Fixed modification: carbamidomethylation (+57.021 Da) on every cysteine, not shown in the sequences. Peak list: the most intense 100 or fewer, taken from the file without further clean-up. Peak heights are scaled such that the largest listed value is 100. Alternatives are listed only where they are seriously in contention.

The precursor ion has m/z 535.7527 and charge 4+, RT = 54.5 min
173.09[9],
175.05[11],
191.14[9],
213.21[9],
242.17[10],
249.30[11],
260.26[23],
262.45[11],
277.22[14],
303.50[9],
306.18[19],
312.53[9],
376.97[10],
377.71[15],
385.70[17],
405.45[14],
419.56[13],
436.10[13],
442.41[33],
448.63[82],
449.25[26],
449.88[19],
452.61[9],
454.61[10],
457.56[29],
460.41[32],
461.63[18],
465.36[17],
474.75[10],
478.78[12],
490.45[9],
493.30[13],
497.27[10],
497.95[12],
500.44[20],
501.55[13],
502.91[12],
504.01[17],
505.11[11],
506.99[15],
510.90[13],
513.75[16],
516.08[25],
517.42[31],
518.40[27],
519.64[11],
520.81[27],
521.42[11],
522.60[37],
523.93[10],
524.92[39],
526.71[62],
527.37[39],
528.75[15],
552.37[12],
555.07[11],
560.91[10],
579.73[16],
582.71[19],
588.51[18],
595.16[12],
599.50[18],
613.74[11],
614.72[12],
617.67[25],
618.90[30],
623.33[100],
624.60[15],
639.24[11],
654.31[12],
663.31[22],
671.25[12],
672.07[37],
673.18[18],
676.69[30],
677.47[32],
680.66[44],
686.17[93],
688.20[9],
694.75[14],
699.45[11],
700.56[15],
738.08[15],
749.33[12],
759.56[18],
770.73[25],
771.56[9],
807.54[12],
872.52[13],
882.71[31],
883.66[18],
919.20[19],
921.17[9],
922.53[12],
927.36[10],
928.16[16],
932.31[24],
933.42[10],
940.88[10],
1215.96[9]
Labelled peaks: y2 +LK at 260.26; y4 +TV at 460.41; y11++ at 680.66; y16++ at 928.16; b2 +AT at 173.09; b9++ at 448.63; b13++ at 686.17; b17++ at 940.88; b16-H2O++ at 882.71; b6 or y5 at 623.33; y13++ or b14++ at 759.56
Sequences that fit:
1. ATLLADSADSYSHFYTVLK with a calcium ion in place of two protons (+37.947 Da) (unlocalised) (fairly confident, 90%)

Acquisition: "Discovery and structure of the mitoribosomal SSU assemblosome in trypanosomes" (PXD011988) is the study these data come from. The biological source of the sample is Trypanosoma brucei brucei TREU927. Proteins were digested with trypsin. MS instrument: LTQ Orbitrap Elite. MS2 resolution: low (0.5 m/z tolerance).